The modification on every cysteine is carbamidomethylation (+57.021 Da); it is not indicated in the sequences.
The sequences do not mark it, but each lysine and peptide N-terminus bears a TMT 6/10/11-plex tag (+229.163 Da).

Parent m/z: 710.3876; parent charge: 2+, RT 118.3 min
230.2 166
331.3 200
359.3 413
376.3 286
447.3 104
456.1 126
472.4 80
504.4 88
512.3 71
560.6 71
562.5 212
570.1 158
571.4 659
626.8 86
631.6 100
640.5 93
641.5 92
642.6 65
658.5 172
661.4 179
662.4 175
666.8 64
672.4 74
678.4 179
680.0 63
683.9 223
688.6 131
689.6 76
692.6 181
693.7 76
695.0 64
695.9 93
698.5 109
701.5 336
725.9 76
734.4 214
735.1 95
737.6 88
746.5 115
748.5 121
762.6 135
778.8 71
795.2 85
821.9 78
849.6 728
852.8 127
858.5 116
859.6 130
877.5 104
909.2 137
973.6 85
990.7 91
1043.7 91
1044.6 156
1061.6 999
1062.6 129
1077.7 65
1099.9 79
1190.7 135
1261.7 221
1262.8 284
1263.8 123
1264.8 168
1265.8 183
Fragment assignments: 331.3 = a1, 359.3 = b1, 376.3 = y1, 562.5 = y2, 571.4 = b3, 672.4 = b4, 701.5 = precursor-H2O++, 748.5 = y3, 849.6 = y4, 858.5 = b5, 1044.6 = b6 or y6-NH3, 1061.6 = y6, 1062.6 = y6 isotope
Proposed peptide: EPDTWWK
P(correct): 0.99
Could also be: -
Precursor error: +0.5 ppm; Matched intensity: 42%; Bonds covered: 5 of 6; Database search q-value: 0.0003; Source protein: NEDD4-binding protein 2 (N4BP2, Q86UW6); Protein positions: 541-547; Order taken from the database: P2-D3

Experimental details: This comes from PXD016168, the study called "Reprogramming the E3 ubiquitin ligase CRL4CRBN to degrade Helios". Origin (species): Homo sapiens. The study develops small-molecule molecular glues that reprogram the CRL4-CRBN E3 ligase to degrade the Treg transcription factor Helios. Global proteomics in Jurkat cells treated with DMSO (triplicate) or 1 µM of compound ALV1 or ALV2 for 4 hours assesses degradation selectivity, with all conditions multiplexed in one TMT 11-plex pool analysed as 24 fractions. Experimental condition: run type: fraction series; strain: Jurkat; material: cells; health: T-cell acute lymphoblastic leukemia cell line; time: 4 hours; tmt channels: vehicle (DMSO) x3, ALV1 1 µM, ALV2 1 µM; fraction: 20. The protein sample was treated with trypsin for digestion. Spectra were acquired by CID fragmentation; the instrument was Orbitrap Fusion Lumos. Fragments were measured at unit resolution, so match them within 0.5 m/z.